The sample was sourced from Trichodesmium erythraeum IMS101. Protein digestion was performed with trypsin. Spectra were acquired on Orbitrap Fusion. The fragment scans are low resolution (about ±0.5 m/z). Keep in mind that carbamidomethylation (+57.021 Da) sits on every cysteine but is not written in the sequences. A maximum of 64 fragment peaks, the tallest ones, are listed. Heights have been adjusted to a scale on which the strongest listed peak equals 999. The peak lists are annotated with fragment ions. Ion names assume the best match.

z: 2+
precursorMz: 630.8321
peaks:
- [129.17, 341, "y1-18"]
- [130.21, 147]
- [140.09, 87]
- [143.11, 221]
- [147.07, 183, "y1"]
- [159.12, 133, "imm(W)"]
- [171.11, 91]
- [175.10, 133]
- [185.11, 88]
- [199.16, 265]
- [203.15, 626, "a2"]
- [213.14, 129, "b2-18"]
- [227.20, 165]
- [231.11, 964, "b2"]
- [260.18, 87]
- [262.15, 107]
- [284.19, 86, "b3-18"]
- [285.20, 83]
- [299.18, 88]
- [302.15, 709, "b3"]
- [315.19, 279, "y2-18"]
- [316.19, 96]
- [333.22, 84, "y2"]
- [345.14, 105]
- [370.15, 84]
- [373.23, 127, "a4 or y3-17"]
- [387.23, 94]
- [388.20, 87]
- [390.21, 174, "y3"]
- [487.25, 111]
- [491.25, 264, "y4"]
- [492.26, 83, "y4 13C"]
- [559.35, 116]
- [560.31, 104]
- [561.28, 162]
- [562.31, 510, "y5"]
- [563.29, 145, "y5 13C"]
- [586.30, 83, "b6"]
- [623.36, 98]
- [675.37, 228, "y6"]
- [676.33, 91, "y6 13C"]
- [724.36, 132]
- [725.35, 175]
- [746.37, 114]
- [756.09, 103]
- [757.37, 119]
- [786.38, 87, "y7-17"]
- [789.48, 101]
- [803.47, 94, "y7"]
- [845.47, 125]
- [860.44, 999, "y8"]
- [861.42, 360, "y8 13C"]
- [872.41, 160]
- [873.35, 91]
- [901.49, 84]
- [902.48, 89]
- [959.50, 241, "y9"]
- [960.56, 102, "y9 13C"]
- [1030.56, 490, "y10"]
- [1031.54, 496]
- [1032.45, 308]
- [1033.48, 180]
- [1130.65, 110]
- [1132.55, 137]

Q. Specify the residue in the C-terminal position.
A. That is lysine (K).

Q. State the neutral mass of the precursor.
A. Evaluating 2 × (m/z − 1.00728) gives 1259.650 Da.

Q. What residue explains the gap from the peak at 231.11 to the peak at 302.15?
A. gap=71.04; residue=alanine (A); residue mass=71.04

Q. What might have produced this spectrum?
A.
1) TEAVGQIATGWK - very high, 99%

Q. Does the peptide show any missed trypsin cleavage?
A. No missed sites.